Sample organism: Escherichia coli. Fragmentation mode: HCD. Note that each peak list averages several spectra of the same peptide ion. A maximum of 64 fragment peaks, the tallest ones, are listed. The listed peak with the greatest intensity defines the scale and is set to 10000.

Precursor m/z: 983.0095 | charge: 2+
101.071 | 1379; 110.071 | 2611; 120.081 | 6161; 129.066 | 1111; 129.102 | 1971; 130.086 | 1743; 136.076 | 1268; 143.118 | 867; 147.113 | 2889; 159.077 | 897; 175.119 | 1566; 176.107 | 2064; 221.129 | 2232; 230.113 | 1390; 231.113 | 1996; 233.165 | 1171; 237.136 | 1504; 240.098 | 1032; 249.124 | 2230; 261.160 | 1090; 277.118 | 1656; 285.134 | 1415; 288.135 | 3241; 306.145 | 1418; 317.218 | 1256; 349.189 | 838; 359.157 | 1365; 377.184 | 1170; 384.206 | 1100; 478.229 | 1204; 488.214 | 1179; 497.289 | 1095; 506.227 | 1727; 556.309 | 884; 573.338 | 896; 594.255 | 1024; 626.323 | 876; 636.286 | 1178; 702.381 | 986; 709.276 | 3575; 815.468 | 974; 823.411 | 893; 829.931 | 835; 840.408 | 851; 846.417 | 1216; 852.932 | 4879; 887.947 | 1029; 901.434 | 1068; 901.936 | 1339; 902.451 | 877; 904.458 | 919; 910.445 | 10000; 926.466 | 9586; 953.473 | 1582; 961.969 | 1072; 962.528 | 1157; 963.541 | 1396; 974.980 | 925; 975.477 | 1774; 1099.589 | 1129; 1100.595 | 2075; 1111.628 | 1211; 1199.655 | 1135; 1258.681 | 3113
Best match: FTGAEFIVHF[Deamidated]LEQQGIK
Estimated probability: 99%
PTMs: deamidation on F10
Theoretical neutral mass: 1964.0044 Da
Bond coverage: 11 of 16
Taxon: Escherichia coli
Order not shown by the fragments: F1-T2, F6-I7, H9-F10, G15-I16
What each peak is:
101.071 → imm. Q
110.071 → imm. H
120.081 → imm. F
129.102 → y1-H2O
130.086 → y1-NH3
147.113 → y1
221.129 → a2
230.113 → int(TGA)
231.113 → b2-H2O
249.124 → b2
288.135 → b3-H2O
306.145 → b3
317.218 → y3
349.189 → a4
359.157 → int(TGAE)
377.184 → b4
478.229 → a5
488.214 → b5-H2O
497.289 → int(FIVH)
506.227 → b5
556.309 → y5-NH3
573.338 → y5
702.381 → y6
815.468 → y7
901.434 → b16-NH3++
901.936 → b16-NH3++ 13C
902.451 → b16-NH3++ 13C2
1100.595 → y9
1199.655 → y10